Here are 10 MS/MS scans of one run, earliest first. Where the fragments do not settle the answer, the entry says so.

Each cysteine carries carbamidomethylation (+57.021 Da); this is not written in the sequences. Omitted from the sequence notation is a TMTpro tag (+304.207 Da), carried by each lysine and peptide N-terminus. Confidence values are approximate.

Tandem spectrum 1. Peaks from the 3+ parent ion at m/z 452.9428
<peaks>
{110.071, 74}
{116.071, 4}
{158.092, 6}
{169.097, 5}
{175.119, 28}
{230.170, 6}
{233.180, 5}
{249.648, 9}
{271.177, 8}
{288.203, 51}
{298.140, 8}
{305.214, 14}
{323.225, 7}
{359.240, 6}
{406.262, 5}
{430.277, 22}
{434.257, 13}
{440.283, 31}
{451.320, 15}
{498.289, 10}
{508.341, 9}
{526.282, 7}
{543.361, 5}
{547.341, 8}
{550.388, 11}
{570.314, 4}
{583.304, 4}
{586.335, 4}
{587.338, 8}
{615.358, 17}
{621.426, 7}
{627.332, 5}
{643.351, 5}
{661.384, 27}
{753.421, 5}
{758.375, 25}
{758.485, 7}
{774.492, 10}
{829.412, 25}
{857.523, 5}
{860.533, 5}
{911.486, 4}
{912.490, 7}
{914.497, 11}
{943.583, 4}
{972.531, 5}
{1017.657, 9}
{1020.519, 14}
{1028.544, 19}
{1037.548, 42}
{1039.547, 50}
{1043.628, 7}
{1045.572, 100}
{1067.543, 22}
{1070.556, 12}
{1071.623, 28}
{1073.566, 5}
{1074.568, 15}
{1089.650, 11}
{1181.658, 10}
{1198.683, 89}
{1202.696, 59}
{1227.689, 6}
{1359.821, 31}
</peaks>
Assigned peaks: no ion series assigned
Proposed peptide: unassigned

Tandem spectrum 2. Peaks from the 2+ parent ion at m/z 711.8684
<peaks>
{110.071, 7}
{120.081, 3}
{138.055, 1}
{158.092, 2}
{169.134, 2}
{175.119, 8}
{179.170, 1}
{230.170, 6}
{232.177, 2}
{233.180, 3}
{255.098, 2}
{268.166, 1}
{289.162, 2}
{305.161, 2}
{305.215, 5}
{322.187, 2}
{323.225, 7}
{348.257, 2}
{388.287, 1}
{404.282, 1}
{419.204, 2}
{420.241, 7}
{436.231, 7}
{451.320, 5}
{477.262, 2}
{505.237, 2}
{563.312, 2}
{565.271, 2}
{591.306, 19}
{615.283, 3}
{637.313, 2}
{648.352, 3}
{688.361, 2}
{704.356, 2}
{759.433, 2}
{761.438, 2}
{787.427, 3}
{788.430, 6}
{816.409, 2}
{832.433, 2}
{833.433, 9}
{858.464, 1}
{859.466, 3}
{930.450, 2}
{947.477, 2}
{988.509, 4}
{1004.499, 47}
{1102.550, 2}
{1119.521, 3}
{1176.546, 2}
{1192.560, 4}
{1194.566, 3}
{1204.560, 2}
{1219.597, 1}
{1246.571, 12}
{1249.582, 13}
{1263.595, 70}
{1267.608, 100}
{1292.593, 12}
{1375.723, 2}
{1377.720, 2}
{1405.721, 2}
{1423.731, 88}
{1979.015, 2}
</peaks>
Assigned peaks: no ion series assigned
Proposed peptide: no peptide assigned

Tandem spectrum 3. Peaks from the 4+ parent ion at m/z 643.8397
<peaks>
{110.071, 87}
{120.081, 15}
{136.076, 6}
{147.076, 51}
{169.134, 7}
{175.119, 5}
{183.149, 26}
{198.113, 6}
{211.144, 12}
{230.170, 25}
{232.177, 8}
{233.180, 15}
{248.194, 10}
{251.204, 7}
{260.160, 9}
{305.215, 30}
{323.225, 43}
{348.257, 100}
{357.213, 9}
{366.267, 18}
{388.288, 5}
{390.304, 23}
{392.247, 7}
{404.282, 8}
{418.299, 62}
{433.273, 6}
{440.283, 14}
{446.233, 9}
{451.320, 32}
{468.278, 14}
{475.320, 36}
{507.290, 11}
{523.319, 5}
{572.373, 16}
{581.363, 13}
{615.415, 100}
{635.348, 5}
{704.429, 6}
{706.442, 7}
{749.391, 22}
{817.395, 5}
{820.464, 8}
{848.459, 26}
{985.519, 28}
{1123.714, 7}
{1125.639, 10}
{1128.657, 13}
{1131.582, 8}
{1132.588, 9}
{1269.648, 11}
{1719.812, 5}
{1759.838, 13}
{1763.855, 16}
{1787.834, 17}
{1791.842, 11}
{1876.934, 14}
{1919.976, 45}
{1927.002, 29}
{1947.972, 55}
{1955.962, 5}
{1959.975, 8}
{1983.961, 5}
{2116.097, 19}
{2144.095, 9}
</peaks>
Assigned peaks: no ion series assigned
Proposed peptide: not identified

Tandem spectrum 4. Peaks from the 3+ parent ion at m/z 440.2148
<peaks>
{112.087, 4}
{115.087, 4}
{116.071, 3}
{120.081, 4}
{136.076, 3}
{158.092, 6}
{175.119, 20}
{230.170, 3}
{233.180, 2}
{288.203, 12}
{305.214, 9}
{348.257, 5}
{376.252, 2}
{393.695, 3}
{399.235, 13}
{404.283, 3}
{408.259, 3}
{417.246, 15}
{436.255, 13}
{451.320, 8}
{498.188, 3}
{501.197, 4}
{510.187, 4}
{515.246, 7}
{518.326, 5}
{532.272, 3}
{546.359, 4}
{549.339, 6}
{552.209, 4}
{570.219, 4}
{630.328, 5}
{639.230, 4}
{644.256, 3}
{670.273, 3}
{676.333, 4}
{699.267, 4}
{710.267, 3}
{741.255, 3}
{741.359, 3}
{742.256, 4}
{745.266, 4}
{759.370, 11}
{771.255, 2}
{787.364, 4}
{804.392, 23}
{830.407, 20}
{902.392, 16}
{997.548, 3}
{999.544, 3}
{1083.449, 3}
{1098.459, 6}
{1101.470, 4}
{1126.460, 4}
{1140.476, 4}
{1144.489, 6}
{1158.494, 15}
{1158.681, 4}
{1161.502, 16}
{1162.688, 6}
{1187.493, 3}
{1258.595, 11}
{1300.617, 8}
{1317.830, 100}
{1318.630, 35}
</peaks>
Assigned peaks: no ion series assigned
Proposed peptide: none found

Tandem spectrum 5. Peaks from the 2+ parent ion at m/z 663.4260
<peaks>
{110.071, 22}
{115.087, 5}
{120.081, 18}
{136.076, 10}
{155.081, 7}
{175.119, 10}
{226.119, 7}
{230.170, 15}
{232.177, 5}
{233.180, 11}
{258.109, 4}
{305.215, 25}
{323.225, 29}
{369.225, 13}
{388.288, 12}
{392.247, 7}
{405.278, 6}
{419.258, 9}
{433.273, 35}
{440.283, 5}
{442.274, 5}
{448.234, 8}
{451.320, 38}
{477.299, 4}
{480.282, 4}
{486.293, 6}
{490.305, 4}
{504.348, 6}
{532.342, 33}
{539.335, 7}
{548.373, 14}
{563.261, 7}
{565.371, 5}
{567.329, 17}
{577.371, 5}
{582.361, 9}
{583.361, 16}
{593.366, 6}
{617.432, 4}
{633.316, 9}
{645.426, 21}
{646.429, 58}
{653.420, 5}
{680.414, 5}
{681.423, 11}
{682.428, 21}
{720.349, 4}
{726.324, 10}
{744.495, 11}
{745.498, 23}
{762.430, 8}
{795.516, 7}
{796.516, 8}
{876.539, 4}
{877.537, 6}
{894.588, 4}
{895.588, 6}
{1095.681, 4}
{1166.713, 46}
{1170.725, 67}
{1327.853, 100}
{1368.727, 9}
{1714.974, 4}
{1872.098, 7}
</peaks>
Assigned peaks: no ion series assigned
Proposed peptide: no reliable match

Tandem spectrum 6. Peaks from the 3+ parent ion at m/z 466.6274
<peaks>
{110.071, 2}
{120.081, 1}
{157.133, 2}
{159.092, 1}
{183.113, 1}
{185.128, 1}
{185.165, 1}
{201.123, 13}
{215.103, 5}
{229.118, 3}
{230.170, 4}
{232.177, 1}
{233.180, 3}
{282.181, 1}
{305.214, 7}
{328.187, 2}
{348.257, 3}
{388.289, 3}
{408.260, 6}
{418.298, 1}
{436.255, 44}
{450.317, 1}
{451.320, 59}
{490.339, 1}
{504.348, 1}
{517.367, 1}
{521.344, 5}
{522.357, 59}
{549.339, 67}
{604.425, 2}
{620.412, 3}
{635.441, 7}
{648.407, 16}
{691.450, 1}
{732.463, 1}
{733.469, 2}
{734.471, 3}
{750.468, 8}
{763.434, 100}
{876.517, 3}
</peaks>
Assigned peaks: 451.32 y1, 522.36 y2, 635.44 y3, 436.26 b1, 763.43 b4, 876.52 b5, 504.35 y2-H2O, 408.26 a1, 157.13 int IA-CO, 185.13 int IA, 215.10 int DV, 328.19 int DVL, 305.21 tag ion
Proposed peptide: MDVLIAK
Confidence in the match: 60%
Competing matches: anything else 40%

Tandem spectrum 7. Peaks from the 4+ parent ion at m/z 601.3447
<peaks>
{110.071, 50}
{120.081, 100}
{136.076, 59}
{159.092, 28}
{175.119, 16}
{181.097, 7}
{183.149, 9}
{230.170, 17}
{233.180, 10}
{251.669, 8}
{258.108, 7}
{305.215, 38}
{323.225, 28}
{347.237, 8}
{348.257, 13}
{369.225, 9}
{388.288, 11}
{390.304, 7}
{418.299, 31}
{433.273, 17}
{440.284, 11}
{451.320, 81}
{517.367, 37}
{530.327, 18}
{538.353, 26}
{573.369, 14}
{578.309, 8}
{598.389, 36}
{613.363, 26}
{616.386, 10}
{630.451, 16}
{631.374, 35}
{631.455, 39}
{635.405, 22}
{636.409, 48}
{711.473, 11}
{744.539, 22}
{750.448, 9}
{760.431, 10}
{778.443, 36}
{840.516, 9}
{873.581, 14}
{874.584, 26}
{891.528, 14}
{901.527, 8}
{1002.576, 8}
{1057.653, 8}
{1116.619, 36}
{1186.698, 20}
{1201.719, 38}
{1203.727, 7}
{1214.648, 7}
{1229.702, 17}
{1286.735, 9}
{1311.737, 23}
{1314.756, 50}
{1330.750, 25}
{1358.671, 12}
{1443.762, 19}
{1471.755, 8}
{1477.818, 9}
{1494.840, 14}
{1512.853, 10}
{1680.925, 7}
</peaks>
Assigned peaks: no ion series assigned
Proposed peptide: no confident match

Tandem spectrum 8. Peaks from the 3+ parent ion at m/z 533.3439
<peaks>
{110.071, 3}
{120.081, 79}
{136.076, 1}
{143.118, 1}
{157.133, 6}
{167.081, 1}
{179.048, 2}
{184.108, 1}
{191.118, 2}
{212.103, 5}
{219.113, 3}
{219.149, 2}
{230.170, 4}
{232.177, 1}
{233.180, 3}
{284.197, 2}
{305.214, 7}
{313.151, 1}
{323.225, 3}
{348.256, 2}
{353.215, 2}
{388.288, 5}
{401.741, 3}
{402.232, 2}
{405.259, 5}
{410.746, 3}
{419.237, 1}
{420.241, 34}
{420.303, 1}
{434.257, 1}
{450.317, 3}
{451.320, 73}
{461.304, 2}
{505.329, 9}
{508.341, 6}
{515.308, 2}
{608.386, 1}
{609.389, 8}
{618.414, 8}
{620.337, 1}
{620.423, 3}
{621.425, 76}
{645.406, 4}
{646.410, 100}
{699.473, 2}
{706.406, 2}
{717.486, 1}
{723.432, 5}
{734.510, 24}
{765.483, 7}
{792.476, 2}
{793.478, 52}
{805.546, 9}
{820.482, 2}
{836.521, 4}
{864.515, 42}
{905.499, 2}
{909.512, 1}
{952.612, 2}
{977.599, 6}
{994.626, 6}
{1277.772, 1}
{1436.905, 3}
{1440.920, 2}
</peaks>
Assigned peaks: no ion series assigned
Proposed peptide: none found

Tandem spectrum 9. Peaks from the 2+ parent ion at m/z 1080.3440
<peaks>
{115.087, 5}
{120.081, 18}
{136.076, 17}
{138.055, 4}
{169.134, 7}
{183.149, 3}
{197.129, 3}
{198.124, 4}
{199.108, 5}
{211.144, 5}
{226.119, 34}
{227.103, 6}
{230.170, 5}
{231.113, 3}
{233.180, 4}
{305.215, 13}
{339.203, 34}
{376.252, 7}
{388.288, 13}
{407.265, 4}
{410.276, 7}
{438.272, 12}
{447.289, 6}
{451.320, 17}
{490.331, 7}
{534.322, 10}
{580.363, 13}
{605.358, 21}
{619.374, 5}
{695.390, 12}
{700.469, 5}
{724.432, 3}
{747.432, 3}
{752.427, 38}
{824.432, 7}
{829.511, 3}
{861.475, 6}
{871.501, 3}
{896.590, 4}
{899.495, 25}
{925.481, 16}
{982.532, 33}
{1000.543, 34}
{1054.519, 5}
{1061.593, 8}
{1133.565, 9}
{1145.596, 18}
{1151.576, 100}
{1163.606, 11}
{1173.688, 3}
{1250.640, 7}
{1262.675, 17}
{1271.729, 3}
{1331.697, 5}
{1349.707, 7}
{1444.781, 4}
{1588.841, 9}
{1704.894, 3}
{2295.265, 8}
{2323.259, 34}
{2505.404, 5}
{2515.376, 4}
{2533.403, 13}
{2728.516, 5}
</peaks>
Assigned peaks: no ion series assigned
Proposed peptide: unidentified

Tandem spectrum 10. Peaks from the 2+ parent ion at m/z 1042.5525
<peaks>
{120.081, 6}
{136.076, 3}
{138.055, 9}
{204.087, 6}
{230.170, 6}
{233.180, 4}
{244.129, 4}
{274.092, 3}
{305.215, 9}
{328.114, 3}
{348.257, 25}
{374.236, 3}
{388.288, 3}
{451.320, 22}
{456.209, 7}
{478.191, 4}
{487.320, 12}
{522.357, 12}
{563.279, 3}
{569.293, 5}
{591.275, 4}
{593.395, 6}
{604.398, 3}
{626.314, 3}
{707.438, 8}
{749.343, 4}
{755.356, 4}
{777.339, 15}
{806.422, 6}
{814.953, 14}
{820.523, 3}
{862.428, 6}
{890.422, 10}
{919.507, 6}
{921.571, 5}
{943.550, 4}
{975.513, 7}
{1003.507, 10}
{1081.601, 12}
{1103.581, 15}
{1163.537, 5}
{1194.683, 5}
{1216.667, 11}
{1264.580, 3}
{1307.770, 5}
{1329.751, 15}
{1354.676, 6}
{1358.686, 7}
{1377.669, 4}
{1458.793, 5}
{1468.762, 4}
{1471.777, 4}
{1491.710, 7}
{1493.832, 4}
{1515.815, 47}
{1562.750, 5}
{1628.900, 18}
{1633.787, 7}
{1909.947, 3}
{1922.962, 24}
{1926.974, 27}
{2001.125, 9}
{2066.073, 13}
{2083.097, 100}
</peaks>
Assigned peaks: no ion series assigned
Proposed peptide: not identified

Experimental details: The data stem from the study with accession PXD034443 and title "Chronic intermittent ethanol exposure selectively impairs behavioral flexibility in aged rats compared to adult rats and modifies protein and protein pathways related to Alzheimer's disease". This sample is of Rattus norvegicus origin. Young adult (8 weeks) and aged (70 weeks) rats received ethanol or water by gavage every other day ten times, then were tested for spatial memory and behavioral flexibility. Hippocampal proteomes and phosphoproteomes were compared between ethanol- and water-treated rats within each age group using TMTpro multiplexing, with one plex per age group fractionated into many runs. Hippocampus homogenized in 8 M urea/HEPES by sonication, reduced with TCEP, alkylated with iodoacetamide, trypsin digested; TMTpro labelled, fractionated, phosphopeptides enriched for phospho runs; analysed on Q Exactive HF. Sample details: material: hippocampus; time: aged (70 weeks old at start); tmt mix: ethanol gavage and water gavage rats; fraction: 15. Digested with trypsin. The mass spectrometer was Q Exactive HF.